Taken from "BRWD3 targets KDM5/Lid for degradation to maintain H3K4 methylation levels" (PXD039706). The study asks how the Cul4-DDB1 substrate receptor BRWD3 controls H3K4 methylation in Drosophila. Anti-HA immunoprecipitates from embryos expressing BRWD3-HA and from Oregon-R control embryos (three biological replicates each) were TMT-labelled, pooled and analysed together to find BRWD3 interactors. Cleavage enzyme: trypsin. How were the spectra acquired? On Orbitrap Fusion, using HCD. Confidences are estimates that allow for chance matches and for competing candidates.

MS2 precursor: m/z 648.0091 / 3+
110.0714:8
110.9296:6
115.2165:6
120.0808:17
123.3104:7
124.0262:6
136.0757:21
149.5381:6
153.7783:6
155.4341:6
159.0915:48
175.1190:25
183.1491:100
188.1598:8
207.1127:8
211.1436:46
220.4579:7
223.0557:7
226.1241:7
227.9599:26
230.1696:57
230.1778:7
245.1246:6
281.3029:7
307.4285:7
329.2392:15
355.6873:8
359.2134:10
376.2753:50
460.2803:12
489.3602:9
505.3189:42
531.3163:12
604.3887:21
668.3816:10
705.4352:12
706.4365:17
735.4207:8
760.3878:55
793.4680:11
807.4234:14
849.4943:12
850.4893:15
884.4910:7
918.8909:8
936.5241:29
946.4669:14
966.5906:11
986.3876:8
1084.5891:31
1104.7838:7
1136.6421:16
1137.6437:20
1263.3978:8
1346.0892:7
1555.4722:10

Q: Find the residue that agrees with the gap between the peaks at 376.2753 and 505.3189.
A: The separation is 129.0436, consistent with glutamate (E) at residue mass 129.0426.

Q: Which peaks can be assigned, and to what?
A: 230.1696: tag ion | 760.3878: b(5) | 376.2753: y(1) | 159.0915: imm W | 505.3189: y(2) | 136.0757: imm Y | 329.2392: b(1) | 946.4669: b(6) | 460.2803: b(2) | 531.3163: b(3) | 668.3816: y(3)

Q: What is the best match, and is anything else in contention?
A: [TMT6plex]-VMANDWLTNYEK[TMT6plex]
Est. probability: 99%

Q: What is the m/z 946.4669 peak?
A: m/z 946.4669 is identified as b(6), representing the first 6 residues (VMANDW), charge 1+.

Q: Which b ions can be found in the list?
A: b1, b2, b3, b5 and b6.